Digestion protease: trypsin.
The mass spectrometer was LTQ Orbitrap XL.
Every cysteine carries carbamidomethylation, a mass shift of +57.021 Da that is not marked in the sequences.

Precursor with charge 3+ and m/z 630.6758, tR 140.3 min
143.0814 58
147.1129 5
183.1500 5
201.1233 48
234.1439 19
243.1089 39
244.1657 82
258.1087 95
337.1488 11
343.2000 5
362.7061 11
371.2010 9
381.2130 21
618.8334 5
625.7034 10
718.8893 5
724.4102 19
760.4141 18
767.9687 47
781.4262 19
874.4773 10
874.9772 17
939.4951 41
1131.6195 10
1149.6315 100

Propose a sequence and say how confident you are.
AADINQKPIGTGPFVFSK (0.99)

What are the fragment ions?
y11 at 1149.6315; b3 at 258.1087; b2 at 143.0814; y9 at 939.4951; int. NQ at 243.1089; y3 at 381.2130; y7 at 781.4262; y2 at 234.1439; y6 at 724.4102; y14^2+ at 760.4141; y16^2+ isotope at 874.9772; y6^2+ at 362.7061; y16^2+ at 874.4773; y11-H2O at 1131.6195; b7^2+ at 371.2010; y1 at 147.1129

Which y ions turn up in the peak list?
y1, y2, y3, y6, y7, y9, y11, y14 and y16.

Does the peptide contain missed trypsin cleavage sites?
Missed cleavages: none.

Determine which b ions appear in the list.
b2, b3 and b7.